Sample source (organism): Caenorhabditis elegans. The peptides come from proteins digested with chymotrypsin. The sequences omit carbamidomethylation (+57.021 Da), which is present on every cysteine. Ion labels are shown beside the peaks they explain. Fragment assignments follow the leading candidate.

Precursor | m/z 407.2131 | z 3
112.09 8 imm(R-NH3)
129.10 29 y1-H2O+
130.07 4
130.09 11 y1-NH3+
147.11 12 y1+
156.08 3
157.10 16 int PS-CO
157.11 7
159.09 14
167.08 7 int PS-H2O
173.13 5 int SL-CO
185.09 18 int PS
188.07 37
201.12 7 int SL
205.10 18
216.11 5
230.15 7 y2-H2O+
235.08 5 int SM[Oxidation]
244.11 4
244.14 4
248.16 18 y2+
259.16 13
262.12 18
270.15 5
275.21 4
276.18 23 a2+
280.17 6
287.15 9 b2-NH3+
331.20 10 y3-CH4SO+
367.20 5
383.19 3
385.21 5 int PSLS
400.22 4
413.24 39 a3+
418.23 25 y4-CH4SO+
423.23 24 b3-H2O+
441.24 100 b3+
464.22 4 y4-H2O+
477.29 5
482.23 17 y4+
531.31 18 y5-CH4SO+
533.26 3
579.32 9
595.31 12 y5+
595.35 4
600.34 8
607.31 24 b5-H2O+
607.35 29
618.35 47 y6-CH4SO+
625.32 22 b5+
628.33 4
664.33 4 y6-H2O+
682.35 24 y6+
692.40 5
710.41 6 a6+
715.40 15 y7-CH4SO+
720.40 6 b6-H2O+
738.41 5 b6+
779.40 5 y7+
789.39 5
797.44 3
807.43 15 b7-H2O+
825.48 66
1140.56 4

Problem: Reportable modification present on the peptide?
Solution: Yes. To be listed: oxidation on M8.

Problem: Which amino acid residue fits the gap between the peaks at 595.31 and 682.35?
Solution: The residue matching the gap of 87.04 is serine (S), residue mass 87.03.

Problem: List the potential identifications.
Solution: RFHPSLSM[Oxidation]TK
Confidence in the match: confident, 99%

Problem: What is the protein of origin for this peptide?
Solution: 26S rRNA (cytosine-C(5))-methyltransferase nsun-1 (nsun-1, Q9TYV5), residues 480 to 489.

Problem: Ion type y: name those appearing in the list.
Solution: y1, y2, y4, y5, y6 and y7.

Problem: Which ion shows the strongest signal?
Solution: Assignment for m/z 441.24: b3+, i.e. the first 3 residues (RFH), charge 1+.

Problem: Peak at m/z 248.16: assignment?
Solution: m/z 248.16 corresponds to y2+, i.e. the last 2 residues (TK), charge 1+.